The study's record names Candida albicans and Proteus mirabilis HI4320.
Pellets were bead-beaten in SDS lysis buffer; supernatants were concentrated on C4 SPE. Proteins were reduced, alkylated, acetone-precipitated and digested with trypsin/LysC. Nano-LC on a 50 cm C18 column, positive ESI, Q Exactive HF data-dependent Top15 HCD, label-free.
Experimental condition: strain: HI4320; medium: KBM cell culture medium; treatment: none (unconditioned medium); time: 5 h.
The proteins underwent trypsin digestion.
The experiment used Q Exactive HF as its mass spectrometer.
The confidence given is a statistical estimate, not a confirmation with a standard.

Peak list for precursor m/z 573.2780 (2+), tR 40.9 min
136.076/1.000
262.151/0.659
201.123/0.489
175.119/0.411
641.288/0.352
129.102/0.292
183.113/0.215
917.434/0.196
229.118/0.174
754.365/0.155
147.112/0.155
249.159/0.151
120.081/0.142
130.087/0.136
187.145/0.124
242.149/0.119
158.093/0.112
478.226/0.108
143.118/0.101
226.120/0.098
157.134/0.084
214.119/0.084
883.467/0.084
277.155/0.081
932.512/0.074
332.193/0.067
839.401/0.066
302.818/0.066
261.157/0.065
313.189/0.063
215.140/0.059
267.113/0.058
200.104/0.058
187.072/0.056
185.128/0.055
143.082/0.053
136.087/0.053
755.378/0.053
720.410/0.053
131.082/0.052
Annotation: 136.076 [imm. Y], 158.093 [y1-NH3], 175.119 [y1], 201.123 [a2], 229.118 [b2], 249.159 [int(YL-CO)], 262.151 [y2], 277.155 [int(YL)], 478.226 [y4], 641.288 [y5], 754.365 [y6], 917.434 [y7]
Possible peptides: {"EVYLYTDSR": 0.99}
Mods: none | Monoisotopic mass: 1144.5401 Da | Error: +1.2 ppm | Share of listed intensity explained: 60% | Backbone bonds with an ion: 6 of 8 | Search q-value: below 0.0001 | Taxon: Proteus mirabilis | Order not fixed by the main ion series: E1-V2, T6-D7